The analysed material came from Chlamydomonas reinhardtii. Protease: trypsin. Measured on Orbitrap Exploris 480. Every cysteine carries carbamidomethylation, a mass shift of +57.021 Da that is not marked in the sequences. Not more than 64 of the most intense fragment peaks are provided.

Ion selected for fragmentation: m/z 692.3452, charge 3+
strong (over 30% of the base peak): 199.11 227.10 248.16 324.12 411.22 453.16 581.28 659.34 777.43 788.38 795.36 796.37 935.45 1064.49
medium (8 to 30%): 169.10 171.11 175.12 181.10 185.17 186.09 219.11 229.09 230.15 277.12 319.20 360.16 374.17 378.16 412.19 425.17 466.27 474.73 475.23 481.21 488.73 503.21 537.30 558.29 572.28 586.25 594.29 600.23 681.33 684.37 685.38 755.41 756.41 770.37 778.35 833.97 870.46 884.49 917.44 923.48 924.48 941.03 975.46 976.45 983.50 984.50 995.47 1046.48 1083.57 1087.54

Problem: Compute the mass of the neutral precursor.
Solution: 2074.014 Da [(m/z − 1.00728) × 3].

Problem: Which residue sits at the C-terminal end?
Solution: Lysine, written K.

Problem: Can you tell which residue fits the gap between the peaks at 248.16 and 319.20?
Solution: Gap 71.04: alanine (A), residue mass 71.04.

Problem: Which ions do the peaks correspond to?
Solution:
m/z 248.16: y_2 +TK
m/z 319.20: y_3 +A
m/z 466.27: y_4 +F
m/z 537.30: y_5 +A
m/z 684.37: y_6 +F
m/z 755.41: y_7 +A
m/z 983.50: y_9 +NN
m/z 481.21: b_4
m/z 594.29: b_5 +L
m/z 681.33: b_6 +S
m/z 795.36: b_7 +N
m/z 230.15: y_2-H2O
m/z 975.46: b_9-H2O

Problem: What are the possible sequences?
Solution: LDDHLSNPTVNNAFAFATK (confidence 0.99)

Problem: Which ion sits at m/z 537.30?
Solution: The peak at m/z 537.30 is assigned to y_5, which represents the last 5 residues (AFATK), charge 1+.

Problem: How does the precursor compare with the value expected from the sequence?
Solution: The calculated m/z comes out at 692.3446, for an error of +0.9 ppm.

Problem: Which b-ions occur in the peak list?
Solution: b4, b5, b6 and b7.